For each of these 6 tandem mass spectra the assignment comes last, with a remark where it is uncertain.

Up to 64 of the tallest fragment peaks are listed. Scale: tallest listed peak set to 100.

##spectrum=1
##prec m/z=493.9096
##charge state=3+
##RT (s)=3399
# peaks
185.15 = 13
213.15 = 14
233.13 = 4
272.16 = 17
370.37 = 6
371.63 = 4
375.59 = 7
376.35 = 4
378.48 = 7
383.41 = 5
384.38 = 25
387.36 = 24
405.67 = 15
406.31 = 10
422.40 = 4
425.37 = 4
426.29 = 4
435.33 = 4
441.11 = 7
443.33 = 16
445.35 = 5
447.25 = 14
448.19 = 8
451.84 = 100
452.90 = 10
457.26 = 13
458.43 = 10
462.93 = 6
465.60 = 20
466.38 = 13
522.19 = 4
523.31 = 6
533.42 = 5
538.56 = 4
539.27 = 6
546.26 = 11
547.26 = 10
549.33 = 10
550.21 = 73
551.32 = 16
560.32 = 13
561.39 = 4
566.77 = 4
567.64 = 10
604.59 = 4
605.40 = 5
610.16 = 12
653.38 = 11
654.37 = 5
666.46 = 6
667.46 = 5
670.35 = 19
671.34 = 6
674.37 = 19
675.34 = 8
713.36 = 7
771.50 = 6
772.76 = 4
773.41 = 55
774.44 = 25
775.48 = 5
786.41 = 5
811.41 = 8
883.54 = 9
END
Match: FLR[+10.0083]ENPYYDSR[+10.0083]
Estimated confidence: high
Other possibilities: none
Modifications: a heavy SILAC label on R3 and a heavy SILAC label on R11; Neutral mass: 1478.707 Da
Fragment assignments: y1+ +R[+10.0083] (185.15), y2+ +S (272.16), y4+ +YD (550.21), y5+ +Y (713.36), y6++ +P (405.67), y7++ +N (462.93), y9++ +R[+10.0083]E (610.16), b5+ (670.35), b6++ +P (384.38), b7++ +Y (465.60), b4-NH3+ (539.27), a2+ (233.13), y4+ 13C (551.32), b5+ 13C (671.34)

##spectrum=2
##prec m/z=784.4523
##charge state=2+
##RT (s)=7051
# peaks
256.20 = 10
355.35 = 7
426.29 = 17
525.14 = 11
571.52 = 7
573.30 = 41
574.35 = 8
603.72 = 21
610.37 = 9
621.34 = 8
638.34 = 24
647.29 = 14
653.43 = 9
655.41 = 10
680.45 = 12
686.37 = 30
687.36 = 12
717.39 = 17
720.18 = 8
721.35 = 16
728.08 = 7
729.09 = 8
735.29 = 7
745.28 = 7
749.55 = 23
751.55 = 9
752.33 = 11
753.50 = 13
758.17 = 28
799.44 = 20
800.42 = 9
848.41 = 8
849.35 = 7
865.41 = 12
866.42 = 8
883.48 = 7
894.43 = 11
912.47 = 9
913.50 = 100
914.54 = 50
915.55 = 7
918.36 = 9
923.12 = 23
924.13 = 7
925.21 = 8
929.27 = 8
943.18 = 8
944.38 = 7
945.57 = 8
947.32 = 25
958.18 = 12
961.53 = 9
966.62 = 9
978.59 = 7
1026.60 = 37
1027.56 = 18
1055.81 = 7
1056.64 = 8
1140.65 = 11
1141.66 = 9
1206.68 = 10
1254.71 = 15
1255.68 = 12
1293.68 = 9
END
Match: LAENNINLIFAVTK[+8.0142]
Estimated confidence: high
Other possibilities: none
Modifications: a heavy SILAC label on K14; Neutral mass: 1566.890 Da
Fragment assignments: y2+ +TK[+8.0142] (256.20), y3+ +V (355.35), y4+ +A (426.29), y5+ +F (573.30), y6+ +I (686.37), y7+ +L (799.44), y8+ +N (913.50), y9+ +I (1026.60), y10+ +N (1140.65), y11+ +N (1254.71), y13++ +AE (728.08), b6+ (655.41), b5-NH3+ (525.14), b6-NH3+ (638.34), b7-NH3+ (752.33), b8-NH3+ (865.41), b9-NH3+ (978.59), y5+ 13C (574.35), y6+ 13C (687.36), y7+ 13C (800.42), b8-NH3+ 13C (866.42), y8+ 13C (914.54), y9+ 13C (1027.56), y10+ 13C (1141.66), y11+ 13C (1255.68)

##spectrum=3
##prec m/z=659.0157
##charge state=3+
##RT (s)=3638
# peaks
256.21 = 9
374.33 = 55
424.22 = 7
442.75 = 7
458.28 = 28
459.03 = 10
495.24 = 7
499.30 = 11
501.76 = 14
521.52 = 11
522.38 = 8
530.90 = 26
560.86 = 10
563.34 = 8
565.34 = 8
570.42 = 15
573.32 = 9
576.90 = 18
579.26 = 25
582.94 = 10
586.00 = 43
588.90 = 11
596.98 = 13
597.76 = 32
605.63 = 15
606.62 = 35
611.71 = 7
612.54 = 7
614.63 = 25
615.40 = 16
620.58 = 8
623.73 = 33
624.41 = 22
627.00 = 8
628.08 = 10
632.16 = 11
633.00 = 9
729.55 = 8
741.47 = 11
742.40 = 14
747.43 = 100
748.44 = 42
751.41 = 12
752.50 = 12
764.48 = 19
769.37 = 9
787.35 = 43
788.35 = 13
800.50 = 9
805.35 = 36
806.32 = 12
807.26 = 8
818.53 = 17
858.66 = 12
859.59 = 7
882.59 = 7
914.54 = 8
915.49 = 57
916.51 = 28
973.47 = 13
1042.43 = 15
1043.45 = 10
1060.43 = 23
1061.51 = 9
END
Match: EESR[+6.0201]EPAPASPAPAGVEIR[+6.0201]
Estimated confidence: fairly high
Other possibilities: none
Modifications: a heavy SILAC label on R4 and a heavy SILAC label on R19; Neutral mass: 1974.025 Da
Fragment assignments: y7+ (747.43), y7++ (374.33), y8+ +A (818.53), y9+ +P (915.49), y9++ (458.28), y10++ +S (501.76), y12++ +PA (586.00), b7+ (805.35), b9+ +PA (973.47), b10+ +S (1060.43), b10++ (530.90), b7-H2O+ (787.35), b10-H2O+ (1042.43), b11-H2O++ (570.42), y5+ or b11++ (579.26), y7+ 13C (748.44), b7+ 13C (806.32), y9+ 13C (916.51), b10-H2O+ 13C (1043.45), b10+ 13C (1061.51)

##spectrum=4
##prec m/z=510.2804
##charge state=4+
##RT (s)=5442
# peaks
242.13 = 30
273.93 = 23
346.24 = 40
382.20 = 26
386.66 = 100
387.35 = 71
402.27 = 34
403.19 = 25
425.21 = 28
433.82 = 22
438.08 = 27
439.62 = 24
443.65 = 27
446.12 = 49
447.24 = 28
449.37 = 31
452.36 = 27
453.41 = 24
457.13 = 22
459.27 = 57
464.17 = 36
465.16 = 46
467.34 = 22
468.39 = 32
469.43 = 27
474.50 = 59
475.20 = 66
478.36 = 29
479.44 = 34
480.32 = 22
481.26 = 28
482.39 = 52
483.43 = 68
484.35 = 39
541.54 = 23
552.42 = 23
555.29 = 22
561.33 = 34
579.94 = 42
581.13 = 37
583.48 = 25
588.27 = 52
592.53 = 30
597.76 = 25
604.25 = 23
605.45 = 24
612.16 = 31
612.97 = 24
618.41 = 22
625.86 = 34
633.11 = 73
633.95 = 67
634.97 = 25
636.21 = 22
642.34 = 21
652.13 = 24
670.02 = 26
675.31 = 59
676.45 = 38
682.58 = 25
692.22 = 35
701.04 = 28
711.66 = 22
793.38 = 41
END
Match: HGDSLKEIKIEISE[+57.0215]LNR
Estimated confidence: medium
Other possibilities: none
Neutral mass: 2037.092 Da
Fragment assignments: y3+ +LNR (402.27), y4+ +E[+57.0215] (588.27), y5+ +S (675.31), y9++ (579.94), y11++ +EI (701.04), b10++ (561.33), b11++ +E (625.86), b12++ +I (682.58)

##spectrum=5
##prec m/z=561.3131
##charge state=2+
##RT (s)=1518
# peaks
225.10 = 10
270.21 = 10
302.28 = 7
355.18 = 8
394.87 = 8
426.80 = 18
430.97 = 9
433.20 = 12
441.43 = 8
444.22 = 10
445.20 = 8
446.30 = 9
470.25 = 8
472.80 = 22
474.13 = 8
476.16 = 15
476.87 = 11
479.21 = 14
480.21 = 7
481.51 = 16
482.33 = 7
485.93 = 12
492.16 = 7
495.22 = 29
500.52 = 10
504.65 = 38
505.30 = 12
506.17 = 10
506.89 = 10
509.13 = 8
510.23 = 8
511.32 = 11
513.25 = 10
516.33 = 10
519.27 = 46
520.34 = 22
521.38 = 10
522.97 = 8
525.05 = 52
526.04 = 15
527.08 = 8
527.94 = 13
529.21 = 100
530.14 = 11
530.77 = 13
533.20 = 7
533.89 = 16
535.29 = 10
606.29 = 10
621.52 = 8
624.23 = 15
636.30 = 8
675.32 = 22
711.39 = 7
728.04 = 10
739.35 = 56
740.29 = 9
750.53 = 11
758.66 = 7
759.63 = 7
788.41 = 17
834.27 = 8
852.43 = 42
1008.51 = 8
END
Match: IGVLDEGK[+8.0142]M[+15.9949]K[+8.0142]
Estimated confidence: high
Other possibilities: none
Modifications: a heavy SILAC label on K8, oxidation on M9 and a heavy SILAC label on K10; Neutral mass: 1120.612 Da
Fragment assignments: y2+ +M[+15.9949]K[+8.0142] (302.28), y4+ +GK[+8.0142] (495.22), y5+ +E (624.23), y6+ +D (739.35), y7+ +L (852.43), y7++ (426.80), y9+ +GV (1008.51), y9++ (504.65), b3+ +IGV (270.21), y5-H2O+ (606.29), a4+ (355.18), y6+ 13C (740.29)

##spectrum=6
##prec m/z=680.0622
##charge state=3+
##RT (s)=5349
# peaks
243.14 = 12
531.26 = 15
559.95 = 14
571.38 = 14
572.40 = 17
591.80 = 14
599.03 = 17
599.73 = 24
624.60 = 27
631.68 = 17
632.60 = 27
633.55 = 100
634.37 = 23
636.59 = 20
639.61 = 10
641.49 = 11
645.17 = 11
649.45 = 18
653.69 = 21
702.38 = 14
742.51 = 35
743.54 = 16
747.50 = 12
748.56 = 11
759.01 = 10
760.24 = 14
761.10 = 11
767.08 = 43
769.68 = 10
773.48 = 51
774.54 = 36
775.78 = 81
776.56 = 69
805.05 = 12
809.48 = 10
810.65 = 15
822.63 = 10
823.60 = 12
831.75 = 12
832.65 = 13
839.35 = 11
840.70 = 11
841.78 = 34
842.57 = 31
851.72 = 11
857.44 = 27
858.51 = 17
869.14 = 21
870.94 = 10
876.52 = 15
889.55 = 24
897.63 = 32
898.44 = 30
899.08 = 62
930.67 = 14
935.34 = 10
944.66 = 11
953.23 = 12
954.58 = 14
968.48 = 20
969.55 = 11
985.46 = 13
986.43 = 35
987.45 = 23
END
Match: IELK[+4.0251]GIDFK[+4.0251]EDGNILGHK[+4.0251]
Estimated confidence: high
Other possibilities: none
Modifications: a SILAC label on K4, a SILAC label on K9 and a SILAC label on K18; Neutral mass: 2037.165 Da
Fragment assignments: y5+ (571.38), y7+ +GN (742.51), y8+ +D (857.44), y9+ +E (986.43), y10++ +K[+4.0251] (559.95), y11++ +F (633.55), y13++ +ID (747.50), y14++ +G (775.78), y15++ +K[+4.0251] (841.78), b2+ +IE (243.14), b7+ (773.48), b17++ (944.66), y7+ 13C (743.54), y8+ 13C (858.51), y9+ 13C (987.45)

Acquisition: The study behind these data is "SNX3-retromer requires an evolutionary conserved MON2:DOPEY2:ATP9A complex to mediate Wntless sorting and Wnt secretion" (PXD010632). Taxonomy: Homo sapiens. The study identifies interaction partners of the retromer-associated sorting nexin SNX3 in human cells to understand how SNX3-retromer sorts the Wnt chaperone Wntless. GFP, GFP-SNX3 and GFP-SNX12 expressing RPE-1 cells were SILAC-labelled, immunoisolated with GFP traps, pooled and analysed together in one multiplexed LC-MS/MS dataset. Conditions of this sample: strain: RPE-1; material: cell lysate; extract: GFP nanotrap immunoprecipitation; silac channels: GFP (light), GFP-SNX3 (medium), GFP-SNX12 (heavy). The peptides result from digestion with trypsin. Recorded with CID fragmentation (instrument: LTQ Orbitrap Velos). MS2 resolution: low (0.5 m/z tolerance).